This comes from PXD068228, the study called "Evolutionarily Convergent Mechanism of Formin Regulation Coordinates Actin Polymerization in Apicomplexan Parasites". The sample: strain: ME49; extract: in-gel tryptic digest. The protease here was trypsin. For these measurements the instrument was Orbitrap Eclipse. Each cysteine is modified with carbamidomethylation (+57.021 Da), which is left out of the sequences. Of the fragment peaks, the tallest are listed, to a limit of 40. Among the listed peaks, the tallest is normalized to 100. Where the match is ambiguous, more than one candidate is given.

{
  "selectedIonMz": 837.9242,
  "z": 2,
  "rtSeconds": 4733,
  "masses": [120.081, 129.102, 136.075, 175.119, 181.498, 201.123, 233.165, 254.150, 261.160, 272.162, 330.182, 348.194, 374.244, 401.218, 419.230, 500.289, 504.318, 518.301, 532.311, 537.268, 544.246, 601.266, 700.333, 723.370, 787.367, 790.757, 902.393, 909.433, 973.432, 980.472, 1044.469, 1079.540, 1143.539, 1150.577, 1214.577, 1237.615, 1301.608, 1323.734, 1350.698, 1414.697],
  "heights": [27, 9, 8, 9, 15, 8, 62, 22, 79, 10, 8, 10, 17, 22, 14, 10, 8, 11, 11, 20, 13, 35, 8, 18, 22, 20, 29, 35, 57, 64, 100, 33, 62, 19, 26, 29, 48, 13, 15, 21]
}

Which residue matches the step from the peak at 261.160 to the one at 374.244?
The distance between the peaks is 113.084, which fits the residue mass of leucine or isoleucine (L/I), 113.084.

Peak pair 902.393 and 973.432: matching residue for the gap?
Gap of 71.039 observed, consistent with residue mass 71.037 for alanine (A).

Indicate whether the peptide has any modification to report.
Yes, this peptide has oxidation on M14.

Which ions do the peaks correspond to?
m/z 120.081: imm F
m/z 129.102: y1-H2O+
m/z 136.075: imm Y
m/z 201.123: int. LS
m/z 233.165: a2+
m/z 254.150: int. LSA-H2O
m/z 261.160: b2+
m/z 272.162: int. LSA
m/z 330.182: int. FLS-H2O
m/z 348.194: int. FLS
m/z 374.244: b3+
m/z 419.230: int. FLSA
m/z 504.318: a5+
m/z 532.311: b5+
m/z 537.268: y5-CH4SO+
m/z 544.246: y4+
m/z 601.266: y5+
m/z 700.333: y6+
m/z 723.370: y7-CH4SO+
m/z 787.367: y7+
m/z 902.393: y8+
m/z 909.433: y9-CH4SO+
m/z 973.432: y9+
m/z 980.472: y10-CH4SO+
m/z 1044.469: y10+
m/z 1079.540: y11-CH4SO+
m/z 1143.539: y11+
m/z 1150.577: y12-CH4SO+
m/z 1214.577: y12+
m/z 1237.615: y13-CH4SO+
m/z 1301.608: y13+
m/z 1350.698: y14-CH4SO+
m/z 1414.697: y14+

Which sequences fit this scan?
LFLSAVAADSVGSM[+15.9949]YK (0.99)

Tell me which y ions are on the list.
y4, y5, y6, y7, y8, y9, y10, y11, y12, y13 and y14.

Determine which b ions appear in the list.
b2, b3 and b5.

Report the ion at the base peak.
The signal at m/z 1044.469 corresponds to y10+, namely the last 10 residues (AADSVGSMYK), charge 1+.

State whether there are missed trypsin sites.
None.